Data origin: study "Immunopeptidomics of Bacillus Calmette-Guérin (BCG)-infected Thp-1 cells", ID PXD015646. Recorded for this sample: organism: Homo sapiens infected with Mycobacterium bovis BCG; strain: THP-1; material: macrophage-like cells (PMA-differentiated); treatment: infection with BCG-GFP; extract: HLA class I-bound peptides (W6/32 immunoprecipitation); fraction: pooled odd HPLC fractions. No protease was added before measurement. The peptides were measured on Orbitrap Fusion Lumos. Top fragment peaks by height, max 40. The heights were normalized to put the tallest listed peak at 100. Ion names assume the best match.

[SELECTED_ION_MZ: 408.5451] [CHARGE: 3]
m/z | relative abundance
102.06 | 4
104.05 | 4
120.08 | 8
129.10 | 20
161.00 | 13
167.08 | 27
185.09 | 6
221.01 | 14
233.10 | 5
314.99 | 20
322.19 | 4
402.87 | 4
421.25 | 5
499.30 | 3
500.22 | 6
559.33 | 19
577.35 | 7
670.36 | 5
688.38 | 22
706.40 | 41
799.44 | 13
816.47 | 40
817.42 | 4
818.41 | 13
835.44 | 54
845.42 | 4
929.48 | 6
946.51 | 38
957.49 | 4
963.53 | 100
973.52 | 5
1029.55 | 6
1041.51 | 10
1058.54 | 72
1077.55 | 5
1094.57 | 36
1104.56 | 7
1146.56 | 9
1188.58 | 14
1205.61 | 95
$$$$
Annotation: y2 322.19 | y3 421.25 | y4 577.35 | y5 706.40 | y6 835.44 | y7 963.53 | y8 1094.57 | b8 1058.54 | y6-NH3 818.41 | y7-NH3 946.51 | y8-NH3 1077.55 | b4-H2O 500.22 | b8-NH3 1041.51 | a1 102.06 | a2 233.10 | imm(M) 104.05 | imm(F) 120.08
ID: EMKEERVRF
How sure: 0.99
Next best: n/a
Mods: none | Molecular formula: C52H86N16O16S | Monoisotopic mass: 1222.6128 Da | Precursor error: +0.5 ppm | Matched intensity: 53% | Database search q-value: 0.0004 | Precursor neutral mass: 1222.613 Da